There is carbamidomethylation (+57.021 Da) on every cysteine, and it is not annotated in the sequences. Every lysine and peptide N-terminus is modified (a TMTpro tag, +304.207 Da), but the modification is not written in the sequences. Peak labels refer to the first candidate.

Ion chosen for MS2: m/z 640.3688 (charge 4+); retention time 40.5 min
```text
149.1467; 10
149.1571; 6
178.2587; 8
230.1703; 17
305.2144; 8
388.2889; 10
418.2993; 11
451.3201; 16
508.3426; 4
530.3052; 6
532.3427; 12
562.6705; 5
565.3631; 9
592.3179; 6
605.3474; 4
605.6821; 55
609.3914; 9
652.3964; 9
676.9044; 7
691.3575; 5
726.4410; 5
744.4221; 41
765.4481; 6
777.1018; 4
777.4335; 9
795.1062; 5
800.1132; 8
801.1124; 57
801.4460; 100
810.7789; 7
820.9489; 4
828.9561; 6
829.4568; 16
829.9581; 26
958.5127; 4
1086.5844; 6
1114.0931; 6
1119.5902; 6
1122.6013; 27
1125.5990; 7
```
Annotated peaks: 605.6821 y10^3+ | 744.4221 b4 | 451.3201 y1 | 532.3427 b2 | 418.2993 b1 | 609.3914 y3 | 305.2144 tag ion | 765.4481 y8^2+ | 562.6705 y9^3+
Ranked matches:
- INPDEREEMKVSAK [almost certain]
Modified residues: only the fixed ones
Theoretical neutral mass: 2557.4356 Da
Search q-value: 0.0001
Protein's organism: Mus musculus
Observed mass: 2557.446 Da
Residues whose order the peaks leave open: P3-D4, E7-V11, S12-A13

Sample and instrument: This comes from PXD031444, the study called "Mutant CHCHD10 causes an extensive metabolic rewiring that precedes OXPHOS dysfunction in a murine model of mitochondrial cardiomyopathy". Taxonomy: Mus musculus. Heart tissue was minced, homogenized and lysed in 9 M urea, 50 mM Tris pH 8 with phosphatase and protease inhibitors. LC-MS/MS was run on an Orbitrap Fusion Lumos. The enzyme used for digestion was trypsin. Spectra were recorded on Orbitrap Fusion Lumos using HCD fragmentation.